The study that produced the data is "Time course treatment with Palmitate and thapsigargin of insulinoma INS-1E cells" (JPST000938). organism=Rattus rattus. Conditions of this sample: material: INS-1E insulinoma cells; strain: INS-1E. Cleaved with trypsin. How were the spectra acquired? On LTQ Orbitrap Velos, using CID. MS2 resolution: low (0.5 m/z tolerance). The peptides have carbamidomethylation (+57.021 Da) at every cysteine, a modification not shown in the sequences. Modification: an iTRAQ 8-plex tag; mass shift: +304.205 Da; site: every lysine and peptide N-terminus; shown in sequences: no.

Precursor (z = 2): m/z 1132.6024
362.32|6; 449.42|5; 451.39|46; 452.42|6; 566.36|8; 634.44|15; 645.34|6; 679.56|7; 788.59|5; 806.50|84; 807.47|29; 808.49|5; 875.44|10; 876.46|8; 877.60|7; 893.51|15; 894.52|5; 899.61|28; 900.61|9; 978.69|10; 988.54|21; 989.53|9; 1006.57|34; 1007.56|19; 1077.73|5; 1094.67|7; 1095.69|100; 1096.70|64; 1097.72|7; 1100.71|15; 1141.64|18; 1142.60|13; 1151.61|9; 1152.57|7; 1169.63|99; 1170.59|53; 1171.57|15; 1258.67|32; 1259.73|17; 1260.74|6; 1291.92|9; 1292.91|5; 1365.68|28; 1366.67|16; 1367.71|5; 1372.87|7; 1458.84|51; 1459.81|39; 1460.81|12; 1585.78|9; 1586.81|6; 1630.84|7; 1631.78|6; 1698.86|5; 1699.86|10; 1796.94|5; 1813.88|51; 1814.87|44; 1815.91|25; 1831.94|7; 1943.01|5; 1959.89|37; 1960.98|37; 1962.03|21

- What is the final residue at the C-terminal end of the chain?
  Lysine, i.e. K.

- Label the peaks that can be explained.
  362.32 b1, 449.42 b2, 451.39 y1, 452.42 y1 isotope, 566.36 y2, 634.44 b4, 679.56 y3, 788.59 b6-H2O, 806.50 b6, 807.47 b6 isotope, 875.44 b7-H2O, 893.51 b7, 894.52 b7 isotope, 899.61 y5, 900.61 y5 isotope, 988.54 b8-H2O, 1006.57 b8, 1007.56 b8 isotope, 1077.73 y7-H2O, 1095.69 y7, 1096.70 y7 isotope, 1141.64 a9, 1151.61 b9-H2O, 1169.63 b9, 1170.59 b9 isotope, 1258.67 y8, 1259.73 y8 isotope, 1365.68 b11, 1366.67 b11 isotope, 1458.84 y10, 1459.81 y10 isotope, 1585.78 b13, 1586.81 b13 isotope, 1630.84 y12, 1631.78 y12 isotope, 1698.86 b14, 1796.94 b15-NH3, 1813.88 b15, 1814.87 b15 isotope

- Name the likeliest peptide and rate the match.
  GSGQGDSLYPVGYLDK
P(correct): 99%
Other contenders: none close